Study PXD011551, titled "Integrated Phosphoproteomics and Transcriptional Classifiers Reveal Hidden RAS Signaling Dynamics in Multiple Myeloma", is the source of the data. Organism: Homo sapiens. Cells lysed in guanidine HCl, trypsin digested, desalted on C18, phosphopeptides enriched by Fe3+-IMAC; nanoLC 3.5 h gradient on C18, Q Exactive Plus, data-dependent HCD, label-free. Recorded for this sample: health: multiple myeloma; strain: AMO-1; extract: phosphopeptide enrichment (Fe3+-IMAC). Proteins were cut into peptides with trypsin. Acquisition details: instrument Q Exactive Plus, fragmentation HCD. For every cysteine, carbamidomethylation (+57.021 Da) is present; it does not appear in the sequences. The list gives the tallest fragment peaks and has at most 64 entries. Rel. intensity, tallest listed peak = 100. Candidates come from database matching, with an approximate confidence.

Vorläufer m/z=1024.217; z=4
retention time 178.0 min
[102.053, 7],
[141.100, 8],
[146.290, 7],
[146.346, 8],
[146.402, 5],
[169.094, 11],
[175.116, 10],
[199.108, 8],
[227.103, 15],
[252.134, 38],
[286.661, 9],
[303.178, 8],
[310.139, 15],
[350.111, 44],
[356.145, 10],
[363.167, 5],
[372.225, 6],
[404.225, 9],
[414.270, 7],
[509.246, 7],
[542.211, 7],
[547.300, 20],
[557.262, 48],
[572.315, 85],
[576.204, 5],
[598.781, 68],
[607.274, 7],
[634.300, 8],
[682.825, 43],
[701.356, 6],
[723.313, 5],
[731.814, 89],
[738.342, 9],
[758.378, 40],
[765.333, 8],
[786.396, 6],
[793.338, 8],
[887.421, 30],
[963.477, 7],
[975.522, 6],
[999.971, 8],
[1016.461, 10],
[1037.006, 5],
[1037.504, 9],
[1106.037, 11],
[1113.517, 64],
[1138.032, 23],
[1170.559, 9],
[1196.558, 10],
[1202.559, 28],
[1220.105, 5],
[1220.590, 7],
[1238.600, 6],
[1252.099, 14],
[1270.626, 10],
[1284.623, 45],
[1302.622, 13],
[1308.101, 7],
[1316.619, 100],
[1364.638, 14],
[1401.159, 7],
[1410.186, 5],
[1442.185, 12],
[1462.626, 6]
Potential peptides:
  RYVQPPEM[Oxidation]IGPMRPEQFSDEVEPAT[Phospho]PEEGEPATQR	98%
Elemental formula: C172H266N47O63PS2
Calculated monoisotopic mass: 4092.8235 Da
Bonds covered: 18 of 34
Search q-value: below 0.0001
Order not shown by the fragments: R1-Q4, P5-M8, I9-R13, P14-Q16, S18-D19, P23-T25, P31-A32
Annotated peaks:
mz,ion
175.116,y1
303.178,y2
404.225,y3
572.315,y5
286.661,y5(2+)
701.356,y6
758.378,y7
887.421,y8
1016.461,y9
1113.517,y10
557.262,y10(2+)
1462.626,y13
731.814,y13(2+)
547.300,b4
509.246,b8(2+)
786.396,b13(2+)
963.477,b16(2+)
1037.006,b17(2+)
1138.032,b19(2+)
1202.559,b20(2+)
1252.099,b21(2+)
1316.619,b22(2+)
1196.558,y11-H3PO4
598.781,y11-H3PO4(2+)
1364.638,y13-H3PO4
682.825,y13-H3PO4(2+)
1170.559,b10-NH3
1308.101,b22-NH3(2+)
1442.185,b25-H3PO4(2+)
199.108,PE-CO internal
227.103,PE internal
350.111,PAT[Phospho] internal
356.145,PEE internal
363.167,QFS internal
542.211,PEEGE internal
576.204,PAT[Phospho]PE internal
1037.504,b17(2+) iso1